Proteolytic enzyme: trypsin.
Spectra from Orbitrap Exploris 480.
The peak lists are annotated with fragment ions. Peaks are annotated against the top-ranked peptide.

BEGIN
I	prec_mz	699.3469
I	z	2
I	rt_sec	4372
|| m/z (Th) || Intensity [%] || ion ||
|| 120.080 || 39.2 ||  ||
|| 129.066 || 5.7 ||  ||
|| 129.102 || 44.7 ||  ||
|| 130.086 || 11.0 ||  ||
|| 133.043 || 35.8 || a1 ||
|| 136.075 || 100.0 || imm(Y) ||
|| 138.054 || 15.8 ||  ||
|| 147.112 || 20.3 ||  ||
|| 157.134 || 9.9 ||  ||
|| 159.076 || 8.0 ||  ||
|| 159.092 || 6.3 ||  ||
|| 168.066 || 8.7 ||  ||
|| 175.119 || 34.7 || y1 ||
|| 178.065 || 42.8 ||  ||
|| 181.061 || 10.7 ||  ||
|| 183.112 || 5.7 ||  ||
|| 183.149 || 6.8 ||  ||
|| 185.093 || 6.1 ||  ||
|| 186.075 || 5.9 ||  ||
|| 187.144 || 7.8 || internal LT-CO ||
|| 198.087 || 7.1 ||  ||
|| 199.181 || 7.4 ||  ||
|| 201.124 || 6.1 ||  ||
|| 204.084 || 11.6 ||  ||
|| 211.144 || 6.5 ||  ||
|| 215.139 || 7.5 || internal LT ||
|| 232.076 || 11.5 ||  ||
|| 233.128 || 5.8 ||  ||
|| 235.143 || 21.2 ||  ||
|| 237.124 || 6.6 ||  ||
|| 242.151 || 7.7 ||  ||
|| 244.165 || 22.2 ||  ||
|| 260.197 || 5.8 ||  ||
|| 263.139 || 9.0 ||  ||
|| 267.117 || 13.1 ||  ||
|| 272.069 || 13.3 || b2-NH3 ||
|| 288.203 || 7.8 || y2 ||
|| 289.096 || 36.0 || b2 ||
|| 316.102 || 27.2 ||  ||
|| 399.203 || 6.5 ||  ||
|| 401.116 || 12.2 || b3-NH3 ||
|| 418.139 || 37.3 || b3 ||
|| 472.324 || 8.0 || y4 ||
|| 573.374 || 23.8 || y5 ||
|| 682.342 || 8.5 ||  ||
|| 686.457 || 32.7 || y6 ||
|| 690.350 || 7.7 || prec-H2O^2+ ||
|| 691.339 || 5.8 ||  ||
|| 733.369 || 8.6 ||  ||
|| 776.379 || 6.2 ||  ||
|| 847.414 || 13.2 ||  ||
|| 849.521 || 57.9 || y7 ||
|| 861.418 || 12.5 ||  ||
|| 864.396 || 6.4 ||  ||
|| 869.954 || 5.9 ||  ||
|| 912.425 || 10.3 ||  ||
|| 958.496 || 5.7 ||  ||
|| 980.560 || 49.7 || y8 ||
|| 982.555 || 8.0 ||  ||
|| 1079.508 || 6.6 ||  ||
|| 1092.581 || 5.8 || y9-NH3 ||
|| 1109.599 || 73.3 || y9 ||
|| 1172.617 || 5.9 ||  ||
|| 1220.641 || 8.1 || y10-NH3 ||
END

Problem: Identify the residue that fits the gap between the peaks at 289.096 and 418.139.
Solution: Difference 129.043, in line with glutamate (E) (residue mass 129.043).

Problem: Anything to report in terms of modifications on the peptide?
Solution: Yes, the peptide is modified: carbamidomethylation on C1.

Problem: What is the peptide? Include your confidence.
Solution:
1. C[+57.0215]QEMYLTAIIR: secure, 99%